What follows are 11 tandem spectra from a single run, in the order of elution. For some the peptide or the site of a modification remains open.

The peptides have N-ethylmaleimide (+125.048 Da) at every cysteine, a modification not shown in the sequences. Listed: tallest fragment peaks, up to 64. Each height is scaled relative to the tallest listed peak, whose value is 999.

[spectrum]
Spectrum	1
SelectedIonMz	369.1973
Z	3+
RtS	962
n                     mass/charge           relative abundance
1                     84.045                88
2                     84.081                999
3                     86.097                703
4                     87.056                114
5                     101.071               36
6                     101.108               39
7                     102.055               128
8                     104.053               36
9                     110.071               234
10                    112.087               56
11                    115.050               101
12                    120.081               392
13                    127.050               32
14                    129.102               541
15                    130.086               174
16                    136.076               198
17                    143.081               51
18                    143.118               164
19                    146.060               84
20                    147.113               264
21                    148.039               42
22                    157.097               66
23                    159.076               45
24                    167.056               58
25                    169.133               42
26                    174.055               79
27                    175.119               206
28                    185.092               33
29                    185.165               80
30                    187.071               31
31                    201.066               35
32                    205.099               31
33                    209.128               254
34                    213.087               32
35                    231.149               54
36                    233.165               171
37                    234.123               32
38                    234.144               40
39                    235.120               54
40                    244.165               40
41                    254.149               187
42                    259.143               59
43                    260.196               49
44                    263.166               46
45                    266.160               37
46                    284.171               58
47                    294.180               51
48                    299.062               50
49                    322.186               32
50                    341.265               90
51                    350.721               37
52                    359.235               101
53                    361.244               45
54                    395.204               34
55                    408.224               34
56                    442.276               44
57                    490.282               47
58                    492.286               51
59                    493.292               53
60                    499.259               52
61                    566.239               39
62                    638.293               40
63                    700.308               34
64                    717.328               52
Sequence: no peptide assigned

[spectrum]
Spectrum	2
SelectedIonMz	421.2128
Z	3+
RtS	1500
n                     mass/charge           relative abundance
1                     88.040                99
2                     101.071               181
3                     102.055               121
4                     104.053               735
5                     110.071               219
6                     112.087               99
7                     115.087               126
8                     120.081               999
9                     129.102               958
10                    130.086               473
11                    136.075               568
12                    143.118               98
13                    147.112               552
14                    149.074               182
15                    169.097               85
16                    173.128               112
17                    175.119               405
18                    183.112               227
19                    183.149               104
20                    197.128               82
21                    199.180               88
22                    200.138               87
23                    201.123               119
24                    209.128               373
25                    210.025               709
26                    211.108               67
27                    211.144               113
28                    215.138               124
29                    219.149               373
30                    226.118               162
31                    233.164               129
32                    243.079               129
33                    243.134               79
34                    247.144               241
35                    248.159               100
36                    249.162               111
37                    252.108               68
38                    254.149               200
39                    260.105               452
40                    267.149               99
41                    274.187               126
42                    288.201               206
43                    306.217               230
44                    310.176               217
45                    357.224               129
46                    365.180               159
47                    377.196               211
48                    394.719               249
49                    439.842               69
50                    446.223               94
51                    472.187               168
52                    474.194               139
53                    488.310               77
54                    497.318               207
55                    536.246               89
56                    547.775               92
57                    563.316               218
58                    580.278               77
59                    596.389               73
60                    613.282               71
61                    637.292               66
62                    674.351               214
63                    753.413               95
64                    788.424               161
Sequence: unidentified

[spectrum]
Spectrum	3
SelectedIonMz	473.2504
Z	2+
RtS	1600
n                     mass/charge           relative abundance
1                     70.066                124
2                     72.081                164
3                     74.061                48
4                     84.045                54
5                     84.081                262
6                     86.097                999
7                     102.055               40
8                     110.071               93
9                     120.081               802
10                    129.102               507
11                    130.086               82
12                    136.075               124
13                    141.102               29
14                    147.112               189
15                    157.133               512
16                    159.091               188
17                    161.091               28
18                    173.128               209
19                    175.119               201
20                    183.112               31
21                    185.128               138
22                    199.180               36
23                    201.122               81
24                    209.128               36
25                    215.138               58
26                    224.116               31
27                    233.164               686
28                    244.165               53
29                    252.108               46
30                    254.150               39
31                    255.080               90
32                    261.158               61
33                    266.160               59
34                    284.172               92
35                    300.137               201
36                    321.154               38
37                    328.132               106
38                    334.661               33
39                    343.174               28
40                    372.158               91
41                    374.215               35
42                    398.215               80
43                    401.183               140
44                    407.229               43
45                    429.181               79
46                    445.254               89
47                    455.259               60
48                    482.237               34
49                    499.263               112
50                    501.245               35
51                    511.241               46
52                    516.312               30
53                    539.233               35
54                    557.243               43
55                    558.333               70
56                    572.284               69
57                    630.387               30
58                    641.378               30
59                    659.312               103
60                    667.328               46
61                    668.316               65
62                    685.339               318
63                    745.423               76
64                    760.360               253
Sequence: FIWTNHK
Confidence: 85%
Other possibilities: n/a
Precursor error: -0.6 ppm
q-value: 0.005
Labelled peaks: 74.061 (Imm-T), 84.081 (Imm-K-NH3), 86.097 (Imm-L/I), 110.071 (Imm-H), 120.081 (Imm-F), 129.102 (y1-H2O), 130.086 (y1-NH3), 147.112 (y1), 159.091 (Imm-W), 224.116 (NH-CO internal), 233.164 (a2), 252.108 (NH internal), 261.158 (b2), 266.160 (y2-H2O), 284.172 (y2), 334.661 (y5-NH3²⁺), 343.174 (y5²⁺), 398.215 (y3), 482.237 (y4-NH3), 499.263 (y4), 539.233 (WTNH internal), 667.328 (y5-H2O), 668.316 (y5-NH3), 685.339 (y5)

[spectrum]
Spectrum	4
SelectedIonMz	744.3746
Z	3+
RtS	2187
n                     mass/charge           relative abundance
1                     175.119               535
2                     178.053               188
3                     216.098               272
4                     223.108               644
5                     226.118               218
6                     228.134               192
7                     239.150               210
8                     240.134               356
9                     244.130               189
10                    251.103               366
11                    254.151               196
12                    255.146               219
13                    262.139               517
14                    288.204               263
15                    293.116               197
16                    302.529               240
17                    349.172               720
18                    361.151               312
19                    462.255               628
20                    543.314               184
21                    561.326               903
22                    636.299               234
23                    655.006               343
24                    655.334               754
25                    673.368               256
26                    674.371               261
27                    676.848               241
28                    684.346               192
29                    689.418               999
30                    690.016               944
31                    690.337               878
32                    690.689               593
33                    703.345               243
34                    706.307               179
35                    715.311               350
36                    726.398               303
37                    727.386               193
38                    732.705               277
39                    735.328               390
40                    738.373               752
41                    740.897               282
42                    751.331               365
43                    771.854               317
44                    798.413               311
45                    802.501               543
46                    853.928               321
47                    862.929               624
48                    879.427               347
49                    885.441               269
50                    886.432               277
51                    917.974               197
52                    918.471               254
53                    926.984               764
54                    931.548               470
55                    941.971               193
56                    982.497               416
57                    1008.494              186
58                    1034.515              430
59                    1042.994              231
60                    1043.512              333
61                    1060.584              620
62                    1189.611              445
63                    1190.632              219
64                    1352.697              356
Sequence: unidentified

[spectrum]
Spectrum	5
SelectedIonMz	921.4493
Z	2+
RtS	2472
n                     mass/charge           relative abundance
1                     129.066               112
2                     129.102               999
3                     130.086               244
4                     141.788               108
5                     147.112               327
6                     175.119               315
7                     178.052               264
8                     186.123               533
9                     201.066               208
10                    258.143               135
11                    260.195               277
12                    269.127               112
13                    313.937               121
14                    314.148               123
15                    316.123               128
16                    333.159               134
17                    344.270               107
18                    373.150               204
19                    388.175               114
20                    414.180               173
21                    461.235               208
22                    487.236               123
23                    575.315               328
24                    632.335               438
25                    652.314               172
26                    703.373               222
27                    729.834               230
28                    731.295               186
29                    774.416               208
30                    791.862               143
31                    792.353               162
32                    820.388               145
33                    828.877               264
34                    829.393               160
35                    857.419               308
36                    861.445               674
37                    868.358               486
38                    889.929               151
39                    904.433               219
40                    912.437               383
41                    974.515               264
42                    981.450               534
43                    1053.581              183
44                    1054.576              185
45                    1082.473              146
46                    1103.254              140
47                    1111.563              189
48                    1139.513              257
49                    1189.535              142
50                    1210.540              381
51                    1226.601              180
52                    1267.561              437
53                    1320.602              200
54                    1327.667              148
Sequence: unidentified

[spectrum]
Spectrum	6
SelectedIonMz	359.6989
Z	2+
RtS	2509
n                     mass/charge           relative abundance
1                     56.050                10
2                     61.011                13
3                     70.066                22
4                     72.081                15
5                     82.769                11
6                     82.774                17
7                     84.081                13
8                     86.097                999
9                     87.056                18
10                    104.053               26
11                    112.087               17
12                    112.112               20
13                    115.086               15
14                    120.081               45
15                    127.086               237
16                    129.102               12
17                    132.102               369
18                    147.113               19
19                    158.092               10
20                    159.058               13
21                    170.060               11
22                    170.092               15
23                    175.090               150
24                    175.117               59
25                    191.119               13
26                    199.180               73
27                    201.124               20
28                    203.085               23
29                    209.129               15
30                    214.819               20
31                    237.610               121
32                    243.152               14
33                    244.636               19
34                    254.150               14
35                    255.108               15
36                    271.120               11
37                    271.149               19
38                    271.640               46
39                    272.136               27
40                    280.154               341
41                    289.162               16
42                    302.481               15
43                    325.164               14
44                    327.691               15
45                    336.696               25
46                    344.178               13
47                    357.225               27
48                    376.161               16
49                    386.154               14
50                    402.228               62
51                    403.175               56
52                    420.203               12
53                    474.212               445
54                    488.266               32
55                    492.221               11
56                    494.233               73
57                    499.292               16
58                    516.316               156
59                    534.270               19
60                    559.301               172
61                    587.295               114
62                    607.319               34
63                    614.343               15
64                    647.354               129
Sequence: unassigned

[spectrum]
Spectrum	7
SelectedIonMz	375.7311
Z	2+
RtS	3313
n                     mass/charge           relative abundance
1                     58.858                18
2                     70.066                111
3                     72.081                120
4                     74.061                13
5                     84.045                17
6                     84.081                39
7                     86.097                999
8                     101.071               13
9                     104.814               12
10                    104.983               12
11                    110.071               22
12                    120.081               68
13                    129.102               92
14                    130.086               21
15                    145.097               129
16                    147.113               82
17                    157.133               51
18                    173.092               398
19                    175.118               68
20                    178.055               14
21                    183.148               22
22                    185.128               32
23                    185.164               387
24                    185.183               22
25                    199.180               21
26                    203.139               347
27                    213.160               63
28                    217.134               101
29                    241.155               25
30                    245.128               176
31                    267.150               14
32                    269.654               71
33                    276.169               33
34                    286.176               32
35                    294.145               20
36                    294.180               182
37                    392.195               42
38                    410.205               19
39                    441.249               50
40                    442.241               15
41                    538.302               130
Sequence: no peptide assigned

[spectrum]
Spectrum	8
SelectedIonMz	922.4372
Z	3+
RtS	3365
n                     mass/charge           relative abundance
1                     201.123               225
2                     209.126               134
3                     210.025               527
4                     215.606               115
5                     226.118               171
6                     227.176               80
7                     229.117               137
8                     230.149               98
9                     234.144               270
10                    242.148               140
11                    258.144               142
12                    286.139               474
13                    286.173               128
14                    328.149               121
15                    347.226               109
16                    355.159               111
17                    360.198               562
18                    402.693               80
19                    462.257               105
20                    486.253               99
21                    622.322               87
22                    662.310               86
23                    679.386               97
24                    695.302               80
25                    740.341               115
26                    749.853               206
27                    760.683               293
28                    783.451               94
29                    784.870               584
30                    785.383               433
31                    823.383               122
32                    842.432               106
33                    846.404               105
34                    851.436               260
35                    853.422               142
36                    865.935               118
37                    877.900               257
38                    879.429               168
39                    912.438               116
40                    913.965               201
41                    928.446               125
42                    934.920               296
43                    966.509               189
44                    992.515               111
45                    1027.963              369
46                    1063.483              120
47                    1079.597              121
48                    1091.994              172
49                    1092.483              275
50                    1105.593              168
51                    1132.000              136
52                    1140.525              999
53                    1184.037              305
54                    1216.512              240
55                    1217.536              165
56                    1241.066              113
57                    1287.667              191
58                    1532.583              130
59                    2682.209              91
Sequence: DGLLSPGAWNGEPGGEGSRPATPSDGAGR
Confidence: 90%
Other possibilities: n/a
Precursor error: +3.5 ppm
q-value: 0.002
Labelled peaks: 201.123 (LS internal), 226.118 (PGA internal), 227.176 (LL internal), 258.144 (a3), 286.139 (b3), 360.198 (y4), 486.253 (b5), 622.322 (b7-H2O), 784.870 (y17²⁺), 877.900 (y19²⁺), 879.429 (b9-H2O), 928.446 (y10), 934.920 (y20²⁺), 1027.963 (y21²⁺), 1063.483 (y22²⁺), 1091.994 (y23²⁺), 1132.000 (y24-NH3²⁺), 1140.525 (y24²⁺), 1184.037 (y25²⁺)

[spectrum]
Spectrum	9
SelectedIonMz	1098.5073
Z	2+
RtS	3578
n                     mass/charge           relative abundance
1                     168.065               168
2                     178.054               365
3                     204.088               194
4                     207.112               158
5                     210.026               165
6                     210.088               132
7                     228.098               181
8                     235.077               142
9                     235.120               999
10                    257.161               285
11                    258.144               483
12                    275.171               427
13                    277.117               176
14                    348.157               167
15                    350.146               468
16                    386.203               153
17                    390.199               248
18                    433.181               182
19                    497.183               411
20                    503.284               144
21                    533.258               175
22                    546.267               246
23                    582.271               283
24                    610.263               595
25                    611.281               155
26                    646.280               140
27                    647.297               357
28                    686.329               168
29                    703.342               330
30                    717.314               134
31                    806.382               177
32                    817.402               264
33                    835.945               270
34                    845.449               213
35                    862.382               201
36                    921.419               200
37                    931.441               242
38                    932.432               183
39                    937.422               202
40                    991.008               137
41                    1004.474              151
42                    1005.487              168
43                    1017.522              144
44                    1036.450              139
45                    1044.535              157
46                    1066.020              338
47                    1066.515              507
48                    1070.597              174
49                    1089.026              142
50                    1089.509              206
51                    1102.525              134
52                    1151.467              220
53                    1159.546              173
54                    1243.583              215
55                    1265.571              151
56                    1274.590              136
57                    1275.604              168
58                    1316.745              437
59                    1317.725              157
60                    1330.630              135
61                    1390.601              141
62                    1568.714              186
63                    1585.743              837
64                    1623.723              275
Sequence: unassigned

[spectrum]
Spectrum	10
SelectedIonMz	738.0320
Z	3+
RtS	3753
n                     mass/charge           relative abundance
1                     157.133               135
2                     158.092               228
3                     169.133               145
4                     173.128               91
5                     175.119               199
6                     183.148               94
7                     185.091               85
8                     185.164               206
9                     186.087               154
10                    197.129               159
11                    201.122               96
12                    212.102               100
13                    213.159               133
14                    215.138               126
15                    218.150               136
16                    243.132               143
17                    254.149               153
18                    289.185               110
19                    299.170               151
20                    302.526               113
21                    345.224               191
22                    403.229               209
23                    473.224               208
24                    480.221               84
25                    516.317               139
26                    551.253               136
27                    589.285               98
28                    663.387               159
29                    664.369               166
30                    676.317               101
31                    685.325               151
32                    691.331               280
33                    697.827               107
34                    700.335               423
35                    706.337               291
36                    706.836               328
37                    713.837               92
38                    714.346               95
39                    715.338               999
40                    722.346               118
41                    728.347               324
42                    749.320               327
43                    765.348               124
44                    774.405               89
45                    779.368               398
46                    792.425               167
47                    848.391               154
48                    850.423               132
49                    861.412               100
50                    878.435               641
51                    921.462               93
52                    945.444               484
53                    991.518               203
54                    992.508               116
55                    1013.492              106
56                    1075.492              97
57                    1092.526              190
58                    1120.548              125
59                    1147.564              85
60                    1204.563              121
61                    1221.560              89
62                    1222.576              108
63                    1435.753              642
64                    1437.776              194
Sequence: unknown
Seems to contain ions of: LGEHNIDVLEGNEQFINAAK, charge 3, m/z 737.71; its peaks: 218.150 (y2), 289.185 (y3), 403.229 (y4), 516.317 (y5), 663.387 (y6), 779.368 (b7), 878.435 (b8), 991.518 (b9)

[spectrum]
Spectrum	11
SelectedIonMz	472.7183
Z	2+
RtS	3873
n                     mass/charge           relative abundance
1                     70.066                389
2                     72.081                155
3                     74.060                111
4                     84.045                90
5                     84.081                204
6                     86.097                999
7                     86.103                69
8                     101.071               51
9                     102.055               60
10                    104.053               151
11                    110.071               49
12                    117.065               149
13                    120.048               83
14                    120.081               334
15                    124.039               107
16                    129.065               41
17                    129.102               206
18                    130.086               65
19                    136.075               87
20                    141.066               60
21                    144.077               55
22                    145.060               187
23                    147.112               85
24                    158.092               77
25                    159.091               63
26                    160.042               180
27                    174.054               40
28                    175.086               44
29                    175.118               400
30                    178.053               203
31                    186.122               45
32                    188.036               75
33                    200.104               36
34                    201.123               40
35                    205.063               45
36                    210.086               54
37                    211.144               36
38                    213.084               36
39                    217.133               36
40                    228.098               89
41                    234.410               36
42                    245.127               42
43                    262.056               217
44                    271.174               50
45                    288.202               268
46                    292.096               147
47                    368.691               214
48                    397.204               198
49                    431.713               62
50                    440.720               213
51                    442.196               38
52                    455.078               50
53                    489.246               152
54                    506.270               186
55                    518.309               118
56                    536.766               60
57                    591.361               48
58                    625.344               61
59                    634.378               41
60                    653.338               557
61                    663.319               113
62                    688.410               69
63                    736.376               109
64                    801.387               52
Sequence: unassigned

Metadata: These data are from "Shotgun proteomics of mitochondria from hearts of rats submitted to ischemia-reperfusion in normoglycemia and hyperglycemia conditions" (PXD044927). Biological source: Rattus norvegicus. The sample: material: cardiac mitochondria; treatment: ex vivo ischemia-reperfusion; medium: hyperglycemic Krebs-Henseleit buffer. The proteins had been digested by trypsin. Measurements were performed with Q Exactive HF as the instrument.